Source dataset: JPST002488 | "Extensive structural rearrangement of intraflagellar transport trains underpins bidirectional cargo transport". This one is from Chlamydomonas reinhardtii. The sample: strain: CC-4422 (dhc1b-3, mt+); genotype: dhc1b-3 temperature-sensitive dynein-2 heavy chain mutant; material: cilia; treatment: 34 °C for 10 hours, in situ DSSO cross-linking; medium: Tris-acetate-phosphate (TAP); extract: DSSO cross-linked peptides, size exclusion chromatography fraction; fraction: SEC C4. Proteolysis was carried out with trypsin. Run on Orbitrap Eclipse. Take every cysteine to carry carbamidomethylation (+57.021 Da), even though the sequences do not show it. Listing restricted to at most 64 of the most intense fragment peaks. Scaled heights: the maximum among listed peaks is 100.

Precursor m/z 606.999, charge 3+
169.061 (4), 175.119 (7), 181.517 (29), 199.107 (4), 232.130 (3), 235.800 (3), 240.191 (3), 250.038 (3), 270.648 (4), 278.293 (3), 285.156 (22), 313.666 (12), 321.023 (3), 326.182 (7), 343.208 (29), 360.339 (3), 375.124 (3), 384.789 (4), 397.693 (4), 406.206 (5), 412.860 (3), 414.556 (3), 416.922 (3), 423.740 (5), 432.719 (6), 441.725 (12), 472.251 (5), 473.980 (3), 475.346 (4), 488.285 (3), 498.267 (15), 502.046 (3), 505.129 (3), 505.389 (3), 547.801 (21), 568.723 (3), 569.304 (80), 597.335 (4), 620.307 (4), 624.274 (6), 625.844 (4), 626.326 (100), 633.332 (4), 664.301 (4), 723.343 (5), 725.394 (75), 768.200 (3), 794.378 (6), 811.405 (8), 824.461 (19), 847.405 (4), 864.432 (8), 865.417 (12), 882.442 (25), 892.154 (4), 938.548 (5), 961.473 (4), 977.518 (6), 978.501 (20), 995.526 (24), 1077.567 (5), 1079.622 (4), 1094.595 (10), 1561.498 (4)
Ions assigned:
* 175.119 = y1 +R
* 343.208 = y3 +PA
* 472.251 = y4 +E
* 569.304 = y5 +P
* 285.156 = y5²⁺
* 626.326 = y6 +G
* 313.666 = y6²⁺
* 725.394 = y7 +V
* 824.461 = y8 +V
* 1079.622 = y11 +AAL
* 811.405 = b9
* 882.442 = b10 +A
* 995.526 = b11 +L
* 1094.595 = b12 +V
* 326.182 = y3-NH3
* 169.061 = b2-NH3
* 624.274 = b7-NH3
* 723.343 = b8-NH3
* 794.378 = b9-NH3
* 864.432 = b10-H2O
* 865.417 = b10-NH3
* 977.518 = b11-H2O
* 978.501 = b11-NH3
* 1077.567 = b12-NH3
Rank 1: ANGNGNLVAALVVGPEPAR - near certain
Mods: none
Calculated monoisotopic mass: 1817.9748 Da
Backbone bonds with an ion: 10 of 18
Measured neutral mass: 1817.975 Da
Residues the ladder does not order: A1-V8, P17-A18